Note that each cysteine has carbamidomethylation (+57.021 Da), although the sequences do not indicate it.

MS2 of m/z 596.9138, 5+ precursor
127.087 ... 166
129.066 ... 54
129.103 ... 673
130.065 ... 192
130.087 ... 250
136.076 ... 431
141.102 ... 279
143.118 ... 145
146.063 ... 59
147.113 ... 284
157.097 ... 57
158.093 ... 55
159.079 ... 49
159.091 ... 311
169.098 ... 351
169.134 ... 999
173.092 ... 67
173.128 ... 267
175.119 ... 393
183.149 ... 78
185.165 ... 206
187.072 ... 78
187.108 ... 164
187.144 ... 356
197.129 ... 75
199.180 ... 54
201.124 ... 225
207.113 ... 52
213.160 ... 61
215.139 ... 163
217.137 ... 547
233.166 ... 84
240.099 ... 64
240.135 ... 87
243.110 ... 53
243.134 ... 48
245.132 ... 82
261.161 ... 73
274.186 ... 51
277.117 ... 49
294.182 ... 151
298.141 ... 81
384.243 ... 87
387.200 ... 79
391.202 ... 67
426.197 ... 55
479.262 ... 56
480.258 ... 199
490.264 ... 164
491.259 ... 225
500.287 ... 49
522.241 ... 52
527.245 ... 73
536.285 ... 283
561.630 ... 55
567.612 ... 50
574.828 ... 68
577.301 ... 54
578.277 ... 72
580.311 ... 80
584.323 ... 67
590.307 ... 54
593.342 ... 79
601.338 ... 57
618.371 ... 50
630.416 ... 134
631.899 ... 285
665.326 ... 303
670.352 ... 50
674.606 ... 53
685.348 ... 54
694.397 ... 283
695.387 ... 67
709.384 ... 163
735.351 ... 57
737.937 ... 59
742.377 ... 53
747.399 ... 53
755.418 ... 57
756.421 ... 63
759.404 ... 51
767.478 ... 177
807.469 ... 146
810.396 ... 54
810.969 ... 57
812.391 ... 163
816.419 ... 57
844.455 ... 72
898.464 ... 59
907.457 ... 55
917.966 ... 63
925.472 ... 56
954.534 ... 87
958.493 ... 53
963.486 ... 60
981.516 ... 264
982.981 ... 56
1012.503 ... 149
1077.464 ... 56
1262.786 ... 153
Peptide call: [Carbamyl]-LMSFRPIKMDAQEHKISLFEGANFK
P(correct): 50%
Close rivals: LMSFRPIK[Carbamyl]MDAQEHKISLFEGANFK - 35%
Localization is not certain.
Protein match: Beta-crystallin B1 (CRYBB1, P53674) | Organism: Homo sapiens | Neutral mass: 2979.533 Da
Assigned peaks (first sequence): 129.103 -> a_1, 130.087 -> y_1-NH3, 147.113 -> y_1, 157.097 -> b_1, 240.135 -> y_4^2, 243.110 -> int(GAN), 294.182 -> y_2, 391.202 -> y_3-NH3, 479.262 -> y_4, 522.241 -> b_4, 536.285 -> y_5, 665.326 -> y_6, 812.391 -> y_7, 898.464 -> y_23^3, 907.457 -> y_8-H2O, 925.472 -> y_8, 982.981 -> y_17^2, 1012.503 -> y_9

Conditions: Source species: Homo sapiens. Recorded for this sample: material: lens fiber cells; extract: urea-insoluble fraction; lens region: cortex. Digested with trypsin. Mass spectrometer: Q Exactive. Fragmentation method: HCD.